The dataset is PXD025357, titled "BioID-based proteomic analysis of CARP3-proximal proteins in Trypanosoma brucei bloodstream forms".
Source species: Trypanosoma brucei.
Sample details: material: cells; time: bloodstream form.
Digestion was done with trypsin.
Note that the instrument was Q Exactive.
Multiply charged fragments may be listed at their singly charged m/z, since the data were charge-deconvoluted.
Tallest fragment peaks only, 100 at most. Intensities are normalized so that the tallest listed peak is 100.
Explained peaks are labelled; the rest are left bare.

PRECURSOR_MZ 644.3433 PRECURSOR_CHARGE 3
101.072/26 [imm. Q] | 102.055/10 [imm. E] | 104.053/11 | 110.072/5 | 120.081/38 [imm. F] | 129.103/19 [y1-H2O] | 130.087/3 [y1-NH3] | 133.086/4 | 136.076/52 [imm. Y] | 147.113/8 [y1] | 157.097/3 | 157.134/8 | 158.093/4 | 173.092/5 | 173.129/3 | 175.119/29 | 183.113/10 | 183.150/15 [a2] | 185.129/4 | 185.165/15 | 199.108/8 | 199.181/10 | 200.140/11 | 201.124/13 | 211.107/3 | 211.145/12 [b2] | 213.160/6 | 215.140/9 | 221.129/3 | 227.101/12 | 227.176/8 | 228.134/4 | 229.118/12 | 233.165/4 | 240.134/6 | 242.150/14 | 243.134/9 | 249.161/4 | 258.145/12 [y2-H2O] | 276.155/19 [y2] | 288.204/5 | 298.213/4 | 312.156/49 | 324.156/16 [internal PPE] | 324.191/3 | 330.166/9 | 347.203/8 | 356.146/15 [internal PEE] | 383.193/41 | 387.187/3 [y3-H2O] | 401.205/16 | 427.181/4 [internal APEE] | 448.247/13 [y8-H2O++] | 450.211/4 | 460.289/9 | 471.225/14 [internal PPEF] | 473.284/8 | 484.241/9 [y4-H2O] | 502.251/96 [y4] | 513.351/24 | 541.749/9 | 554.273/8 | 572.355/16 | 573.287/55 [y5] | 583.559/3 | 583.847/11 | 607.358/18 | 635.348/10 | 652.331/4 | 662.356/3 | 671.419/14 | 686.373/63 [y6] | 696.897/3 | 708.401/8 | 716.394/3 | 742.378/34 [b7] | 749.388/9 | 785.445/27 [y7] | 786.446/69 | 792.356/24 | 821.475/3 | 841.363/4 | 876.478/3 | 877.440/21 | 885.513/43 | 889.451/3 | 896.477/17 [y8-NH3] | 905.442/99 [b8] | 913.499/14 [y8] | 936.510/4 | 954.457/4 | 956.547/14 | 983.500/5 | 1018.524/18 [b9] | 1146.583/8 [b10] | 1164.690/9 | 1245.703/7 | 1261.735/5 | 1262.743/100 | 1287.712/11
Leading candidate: LPPEFSAYIQVIAPEEK
Estimated probability: 99%
Close rivals: none in contention
PTMs: none
Chemical formula: C91H139N19O27
Share of listed intensity explained: 45%
Cleavages seen: 10 of 16
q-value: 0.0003
Residues the ladder does not order: L1-P2, P3-A7, P14-E15